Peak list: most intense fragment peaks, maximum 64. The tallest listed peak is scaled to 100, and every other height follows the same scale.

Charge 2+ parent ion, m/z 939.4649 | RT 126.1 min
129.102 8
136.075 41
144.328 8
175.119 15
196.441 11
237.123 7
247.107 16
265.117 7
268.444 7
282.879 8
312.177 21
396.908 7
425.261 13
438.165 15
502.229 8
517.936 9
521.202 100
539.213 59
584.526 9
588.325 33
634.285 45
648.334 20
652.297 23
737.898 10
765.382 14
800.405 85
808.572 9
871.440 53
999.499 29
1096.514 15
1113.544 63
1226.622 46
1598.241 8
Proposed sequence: [-17.0265]-QYYTLLNQAPDYLHR (0.99)
Modifications: cyclisation to pyroglutamate on the N-terminus | Mass error: +2.4 ppm | Share of listed intensity explained: 85% | Bonds covered: 11 of 14 | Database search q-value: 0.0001 | Protein: GTPase activating protein (SH3 domain) binding protein 1 (G3BP1, A0A671US19) | Residues: 18-32 | Species: Sparus aurata | Measured neutral mass: 1876.915 Da | Order taken from the database: Q1-Y3, P10-D11
What each peak is: y1 at 175.12; y2 at 312.18; y3 at 425.26; y4 at 588.33; y6 at 800.41; y7 at 871.44; y8 at 999.50; y9 at 1113.54; y10 at 1226.62; b3 at 438.17; b4 at 539.21; b5 at 652.30; b6 at 765.38; y9-17 at 1096.51; b4-18 at 521.20; b5-18 at 634.29; a2 at 247.11; int. YT-28 at 237.12; int. YT at 265.12; imm. Y at 136.08

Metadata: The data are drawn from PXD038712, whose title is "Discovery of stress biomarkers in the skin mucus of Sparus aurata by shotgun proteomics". Organism: Sparus aurata. enzyme=trypsin. The instrument in this experiment was Q Exactive.